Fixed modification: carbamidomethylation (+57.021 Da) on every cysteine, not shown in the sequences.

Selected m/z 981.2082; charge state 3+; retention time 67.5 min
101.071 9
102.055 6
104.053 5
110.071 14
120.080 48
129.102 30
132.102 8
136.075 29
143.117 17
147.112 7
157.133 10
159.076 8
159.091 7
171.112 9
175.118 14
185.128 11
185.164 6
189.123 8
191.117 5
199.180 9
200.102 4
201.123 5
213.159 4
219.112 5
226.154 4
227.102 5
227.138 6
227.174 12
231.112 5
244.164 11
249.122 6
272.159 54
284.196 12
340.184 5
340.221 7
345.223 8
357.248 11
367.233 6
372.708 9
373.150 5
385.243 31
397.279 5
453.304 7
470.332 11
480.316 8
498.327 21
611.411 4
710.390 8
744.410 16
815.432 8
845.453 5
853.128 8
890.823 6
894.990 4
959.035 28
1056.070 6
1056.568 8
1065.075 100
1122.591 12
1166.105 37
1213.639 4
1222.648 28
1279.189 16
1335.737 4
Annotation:
y1 +R	175.118
y3 +GL	345.223
y7	744.410
y7++	372.708
y15++	845.453
y16++ +V	894.990
y17++ +K	959.035
y19++ +PD	1065.075
y20++ +D	1122.591
y21++ +S	1166.105
y22++ +L	1222.648
y23++ +L	1279.189
y24++ +L	1335.737
y24+++	890.823
b2 +TG	159.076
b3 +L	272.159
b4 +L	385.243
b5 +L	498.327
b6 +L	611.411
y19-H2O++	1056.070
y19-NH3++	1056.568
y22-H2O++	1213.639
b4-H2O	367.233
b5-H2O	480.316
a3	244.164
a4	357.248
a5	470.332
internal-GL-CO	143.117
internal-GL	171.112
internal-LL-CO	199.180
internal-LS	201.123
internal-LL	227.174
internal-GLL	284.196
internal-GLLL	397.279
imm(E)	102.055
imm(F)	120.080
imm(W)	159.091
Likeliest peptide: TGLLLLSDPDKVTIGLLFWDGRGEGLR (prob. 99%)
Modifications: none
Formula: C134H217N35O39
Calculated mass: 2940.6073 Da
Intensity explained: 72%
Bond coverage: 13 of 26
Protein match: Inter-alpha-trypsin inhibitor heavy chain H4 (ITIH4, Q14624)
Residues: 832-858
Species: Homo sapiens
Precursor neutral mass: 2940.603 Da

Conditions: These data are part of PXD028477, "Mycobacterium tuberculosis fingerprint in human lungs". Species listed for the study: Homo sapiens and Mycobacterium tuberculosis H37Rv. Proteins were subjected to digestion with trypsin. MS instrument: Q Exactive HF-X.